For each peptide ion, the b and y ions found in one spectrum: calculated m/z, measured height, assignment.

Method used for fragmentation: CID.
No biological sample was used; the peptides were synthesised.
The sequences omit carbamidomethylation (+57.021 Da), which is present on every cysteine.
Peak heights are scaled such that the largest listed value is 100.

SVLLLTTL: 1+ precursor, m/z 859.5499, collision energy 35
300.19 12 b(3)
413.28 27 b(4)
447.28 6 y(4)
526.36 61 b(5)
560.37 21 y(5)
627.41 100 b(6)
673.45 18 y(6)
728.46 100 b(7)

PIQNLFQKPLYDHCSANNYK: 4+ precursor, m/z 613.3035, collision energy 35
211.14 14 b(2)
269.63 7 y(4)(2+)
310.18 7 y(2)
339.20 17 b(3)
424.22 3 y(3)
428.68 21 y(7)(2+)
453.25 10 b(4)
485.28 14 b(8)(2+)
494.55 28 y(12)(3+)
497.21 45 y(8)(2+)
532.28 38 b(13)(3+)
533.81 7 b(9)(2+)
537.25 21 y(13)(3+)
538.26 45 y(4)
554.73 7 y(9)(2+)
566.33 28 b(5)
579.94 7 y(14)(3+)
585.63 17 b(14)(3+)
590.35 10 b(10)(2+)
636.26 10 y(10)(2+)
666.66 14 y(16)(3+)
671.88 3 b(11)(2+)
676.33 7 b(17)(3+)
692.80 17 y(11)(2+)
696.33 48 y(6)
704.67 28 y(17)(3+)
713.40 14 b(6)
714.35 24 b(18)(3+)
729.39 17 b(12)(2+)
741.33 100 y(12)(2+)
747.36 72 y(18)(3+)
785.05 93 y(19)(3+)
797.92 14 b(13)(2+)
805.38 28 y(13)(2+)
841.46 21 b(7)
856.36 34 y(7)
869.40 10 y(14)(2+)
942.94 10 y(15)(2+)
969.55 10 b(8)
993.42 7 y(8)
999.48 3 y(16)(2+)
1056.50 7 y(17)(2+)
1071.02 7 b(18)(2+)

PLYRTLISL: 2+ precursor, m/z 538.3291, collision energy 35
211.14 7 b(2)
219.13 33 y(2)
265.66 1 b(4)(2+)
332.22 6 y(3)
372.72 19 b(6)(2+)
374.21 2 b(3)
429.27 42 b(7)(2+)
445.30 2 y(4)
472.78 63 b(8)(2+)
489.80 4 y(8)(2+)
530.31 5 b(4)
631.36 3 b(5)
702.45 5 y(6)
744.44 38 b(6)
857.52 100 b(7)
865.51 38 y(7)
944.56 11 b(8)
978.60 4 y(8)

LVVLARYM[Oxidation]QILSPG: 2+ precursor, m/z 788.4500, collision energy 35
260.12 15 y(3)
373.21 2 y(4)
486.29 1 y(5)
496.35 1 b(5)
545.81 5 b(9)(2+)
602.35 22 b(10)(2+)
614.35 3 y(6)
652.45 7 b(6)
658.89 22 b(11)(2+)
702.41 100 b(12)(2+)
750.93 2 b(13)(2+)
761.39 1 y(7)
815.51 2 b(7)
924.45 1 y(8)
962.55 5 b(8)
1080.55 1 y(9)
1090.61 7 b(9)
1151.59 1 y(10)
1203.69 18 b(10)
1316.78 60 b(11)
1403.81 96 b(12)

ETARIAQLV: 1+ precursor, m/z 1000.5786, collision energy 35
430.27 2 y(4)
458.24 19 b(4)
543.35 4 y(5)
571.32 5 b(5)
642.36 8 b(6)
699.45 9 y(6)
770.49 34 y(7)
871.54 100 y(8)
883.50 81 b(8)

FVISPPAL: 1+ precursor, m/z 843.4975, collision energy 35
300.19 6 y(3)
397.24 100 y(4)
447.26 1 b(4)
484.28 39 y(5)
544.31 3 b(5)
597.36 5 y(6)
641.37 1 b(6)
712.40 24 b(7)

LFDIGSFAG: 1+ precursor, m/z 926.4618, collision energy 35
376.19 4 b(3)
438.20 2 y(5)
489.27 3 b(4)
546.29 5 b(5)
551.28 9 y(6)
633.32 12 b(6)
666.31 7 y(7)
780.39 70 b(7)
851.43 100 b(8)

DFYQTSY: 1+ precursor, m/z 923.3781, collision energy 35
263.10 1 b(2)
370.16 2 y(3)
426.17 13 b(3)
498.22 13 y(4)
554.22 19 b(4)
655.27 79 b(5)
661.28 16 y(5)
742.30 100 b(6)

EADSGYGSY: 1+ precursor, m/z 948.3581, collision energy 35
316.11 3 b(3)
326.13 2 y(3)
403.15 3 b(4)
460.17 10 b(5)
489.20 24 y(4)
546.22 21 y(5)
623.23 66 b(6)
633.25 24 y(6)
680.25 32 b(7)
748.28 30 y(7)
767.28 100 b(8)
819.32 1 y(8)